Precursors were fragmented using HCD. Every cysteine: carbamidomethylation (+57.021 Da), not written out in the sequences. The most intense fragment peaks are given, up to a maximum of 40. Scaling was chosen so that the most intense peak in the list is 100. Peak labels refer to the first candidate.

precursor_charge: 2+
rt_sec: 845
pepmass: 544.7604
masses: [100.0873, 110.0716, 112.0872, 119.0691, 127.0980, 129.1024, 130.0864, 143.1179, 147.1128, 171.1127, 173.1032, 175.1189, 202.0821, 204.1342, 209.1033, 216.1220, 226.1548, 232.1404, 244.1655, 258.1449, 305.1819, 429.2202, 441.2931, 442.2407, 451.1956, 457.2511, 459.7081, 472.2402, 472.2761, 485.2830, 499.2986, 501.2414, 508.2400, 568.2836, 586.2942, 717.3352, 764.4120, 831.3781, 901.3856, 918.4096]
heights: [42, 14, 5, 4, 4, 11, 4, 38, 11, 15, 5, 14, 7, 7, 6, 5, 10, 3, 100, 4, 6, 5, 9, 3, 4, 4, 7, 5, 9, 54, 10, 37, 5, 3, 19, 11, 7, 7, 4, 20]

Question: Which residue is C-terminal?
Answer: Lysine, i.e. K.

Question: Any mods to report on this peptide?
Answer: No modification to report.

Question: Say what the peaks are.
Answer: 110.0716 (immonium H), 129.1024 (y1-H2O+), 130.0864 (y1-NH3+), 143.1179 (a2+), 147.1128 (y1+), 171.1127 (b2+), 204.1342 (y2+), 258.1449 (b3+), 305.1819 (y3+), 442.2407 (y4+), 451.1956 (y9-NH3++), 459.7081 (y9++), 568.2836 (y6-H2O+), 586.2942 (y6+), 717.3352 (y7+), 831.3781 (y8+), 901.3856 (y9-NH3+), 918.4096 (y9+)

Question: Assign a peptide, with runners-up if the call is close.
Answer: GLSNMGSHTGK - 99%

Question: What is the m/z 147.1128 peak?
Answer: You are looking at y1+ at m/z 147.1128, which corresponds to the last residue (K), charge 1+.

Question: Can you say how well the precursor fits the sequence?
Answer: The calculated m/z comes out at 544.7613, for an error of -1.6 ppm.